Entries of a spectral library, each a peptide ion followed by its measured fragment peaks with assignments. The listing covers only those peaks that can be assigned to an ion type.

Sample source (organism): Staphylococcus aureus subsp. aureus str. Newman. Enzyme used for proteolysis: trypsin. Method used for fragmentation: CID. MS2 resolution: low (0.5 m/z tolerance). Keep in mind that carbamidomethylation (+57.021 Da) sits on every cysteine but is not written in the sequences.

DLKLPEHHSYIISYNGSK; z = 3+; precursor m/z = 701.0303
452.35 80 b(4)-H2O
470.31 223 b(4)
486.04 77 b(8)(2+)
529.39 108 b(9)(2+)
611.02 90 b(10)(2+)
625.16 290 y(16)(3+)
635.04 166 y(11)(2+)
655.36 124 y(6)
662.87 438 y(17)(3+)
667.53 207 b(11)(2+)
768.41 204 y(7)
807.66 311 y(14)-H2O(2+)
816.59 999 y(14)(2+)
833.52 114 b(7)
864.20 169 y(15)-H2O(2+)
873.22 657 y(15)(2+)
881.57 113 y(8)
937.19 195 y(16)(2+)
1044.55 129 y(9)
1131.72 168 y(10)
1132.64 60 y(10) M+1
Confidence: 99%

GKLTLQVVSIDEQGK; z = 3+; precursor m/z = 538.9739
345.15 79 y(6)(2+)
361.90 54 b(7)-H2O(2+)
370.91 138 b(7)(2+)
388.79 152 y(7)(2+)
420.32 365 b(8)(2+)
438.33 197 y(8)(2+)
461.21 114 y(4)
463.71 103 b(9)(2+)
511.45 213 b(10)-H2O(2+)
520.49 153 b(10)(2+)
576.25 551 y(5)
689.36 256 y(6)
690.36 59 y(6) M+1
706.64 101 b(13)(2+) or y(13)-H2O(2+)
740.43 294 b(7)
741.45 75 b(7) M+1
776.40 999 y(7)
777.41 244 y(7) M+1
839.57 153 b(8)
875.60 95 y(8)
Confidence: 99%

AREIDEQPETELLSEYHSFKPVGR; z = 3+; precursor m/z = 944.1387
428.28 469 y(4)
556.45 250 y(5)
585.26 915 b(5) or b(10)(2+)
650.09 216 b(11)(2+)
703.51 304 y(6)
790.47 988 y(7)
791.55 324 y(7) M+1
842.50 703 b(7)
843.48 271 b(7) M+1
881.98 223 y(15)(2+)
927.67 614 y(8)
928.56 331 y(8) M+1
995.27 299 y(17)(2+)
1021.32 397 b(17)(2+)
1064.80 370 b(18)(2+)
1068.58 228 b(9)
1090.57 335 y(9)
1123.93 999 y(19)(2+)
1129.31 287 b(19)-H2O(2+)
1202.33 609 b(20)(2+)
1219.98 233 y(10)
1298.71 301 b(11)
1299.73 229 b(11) M+1
1306.75 566 y(11)
1307.78 264 y(11) M+1
1419.83 358 y(12)
Confidence: 99%

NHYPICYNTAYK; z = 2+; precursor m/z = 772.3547
235.02 45 b(2)-NH3
252.08 110 b(2)
310.12 24 y(2)
380.18 57 y(6)(2+)
381.18 22 y(3)
397.17 60 b(3)-H2O
398.23 80 b(3)-NH3
415.15 268 b(3)
416.17 37 b(3) M+1
647.08 79 y(10)(2+)
715.40 54 y(11)(2+)
759.28 41 y(6)
763.15 138 p-H2O(2+)
919.52 43 y(7)
1129.55 999 y(9)
1130.54 408 y(9) M+1
1292.74 252 y(10)
1293.75 91 y(10) M+1
Confidence: 99%

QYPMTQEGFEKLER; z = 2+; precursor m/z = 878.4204
545.42 93 y(4)
546.37 31 y(4) M+1
619.11 74 y(10)(2+)
674.45 38 y(5)
733.07 999 y(12)(2+)
860.71 144 y(7)-H2O
1007.61 61 y(8)
1008.59 34 y(8) M+1
1464.71 135 y(12)
1465.72 92 y(12) M+1
1564.75 32 b(13)-NH3
1565.95 31 b(13)-NH3 M+1
Confidence: 99%